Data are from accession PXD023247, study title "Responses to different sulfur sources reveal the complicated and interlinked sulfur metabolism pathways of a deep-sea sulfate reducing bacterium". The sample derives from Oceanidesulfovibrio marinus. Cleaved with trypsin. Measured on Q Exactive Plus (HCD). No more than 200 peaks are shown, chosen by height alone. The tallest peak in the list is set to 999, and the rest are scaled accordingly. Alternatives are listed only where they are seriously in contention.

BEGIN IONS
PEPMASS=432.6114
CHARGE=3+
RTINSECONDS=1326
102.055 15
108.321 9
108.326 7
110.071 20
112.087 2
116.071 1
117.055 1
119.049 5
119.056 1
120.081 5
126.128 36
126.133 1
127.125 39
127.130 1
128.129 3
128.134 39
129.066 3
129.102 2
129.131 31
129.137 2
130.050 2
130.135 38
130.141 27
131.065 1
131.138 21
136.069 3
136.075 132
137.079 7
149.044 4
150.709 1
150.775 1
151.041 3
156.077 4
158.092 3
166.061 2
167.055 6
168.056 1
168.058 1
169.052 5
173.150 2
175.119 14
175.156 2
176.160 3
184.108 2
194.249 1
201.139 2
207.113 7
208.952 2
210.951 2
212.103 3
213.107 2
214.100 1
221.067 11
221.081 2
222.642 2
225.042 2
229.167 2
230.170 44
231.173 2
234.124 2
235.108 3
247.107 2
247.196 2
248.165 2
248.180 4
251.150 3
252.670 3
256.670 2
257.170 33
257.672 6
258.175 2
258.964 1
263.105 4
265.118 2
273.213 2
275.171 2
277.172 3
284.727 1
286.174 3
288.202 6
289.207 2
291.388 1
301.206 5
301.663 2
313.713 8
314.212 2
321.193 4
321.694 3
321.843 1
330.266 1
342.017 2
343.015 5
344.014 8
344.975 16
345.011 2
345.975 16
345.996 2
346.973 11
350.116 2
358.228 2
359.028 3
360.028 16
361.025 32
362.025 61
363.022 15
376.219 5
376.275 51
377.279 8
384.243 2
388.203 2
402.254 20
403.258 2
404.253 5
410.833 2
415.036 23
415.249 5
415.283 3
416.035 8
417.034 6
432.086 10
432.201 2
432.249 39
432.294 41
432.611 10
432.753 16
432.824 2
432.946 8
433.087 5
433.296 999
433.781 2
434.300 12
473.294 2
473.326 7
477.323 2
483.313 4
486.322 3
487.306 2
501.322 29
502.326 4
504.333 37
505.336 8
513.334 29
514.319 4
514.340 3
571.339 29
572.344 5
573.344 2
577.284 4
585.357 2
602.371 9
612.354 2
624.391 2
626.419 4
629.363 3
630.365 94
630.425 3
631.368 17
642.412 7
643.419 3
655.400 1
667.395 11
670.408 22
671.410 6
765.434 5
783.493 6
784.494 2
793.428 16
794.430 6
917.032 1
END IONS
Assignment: [+229.1629]-AGGVGVIHK[+229.1629]
Estimated probability: 99%
Chemical formula: C53[13C]8H104N14[15N]2O14; Precursor error: -0.3 ppm; Explained intensity: 22%; Protein's organism: Oceanidesulfovibrio marinus; Measured neutral mass: 1294.812 Da; Stretches of unproven order: none
What each peak is: y(1) = 376.275 | y(2) = 513.334 | y(2)(2+) = 257.170 | y(3) = 626.419 | y(3)(2+) = 313.713 | b(1) = 301.206 | b(2) = 358.228 | b(3) = 415.249 | b(4) = 514.319 | b(5) = 571.339 | b(6) = 670.408 | b(7) = 783.493 | a(1) = 273.213 | a(4) = 486.322 | a(6) = 642.412 | precursor(3+) = 432.611 | immonium H = 110.071 | cleaved tag = 230.170 | reporter = 126.128 | reporter = 126.133 | reporter = 127.125 | reporter = 127.130 | reporter = 128.129 | reporter = 128.134 | reporter = 129.131 | reporter = 129.137 | reporter = 130.135 | reporter = 130.141 | reporter = 131.138 | cleaved tag+i = 231.173 | y(2)(2+)+i = 257.672 | y(2)(2+)+2i = 258.175 | y(3)(2+)+i = 314.212 | y(1)+i = 377.279 | precursor(3+)+i = 432.946 | y(2)+i = 514.340 | b(5)+i = 572.344 | b(5)+2i = 573.344 | a(6)+i = 643.419 | b(6)+i = 671.410 | b(7)+i = 784.494
Further peaks fit a co-eluting peptide: [+229.1629]-ATVEYAGK[+229.1629] [z=3] - b(2) = 402.254 | y(2) = 433.296 | b(3) = 501.322 | y(3) = 504.333 | b(4) = 630.365 | y(4) = 667.395 | b(5) = 793.428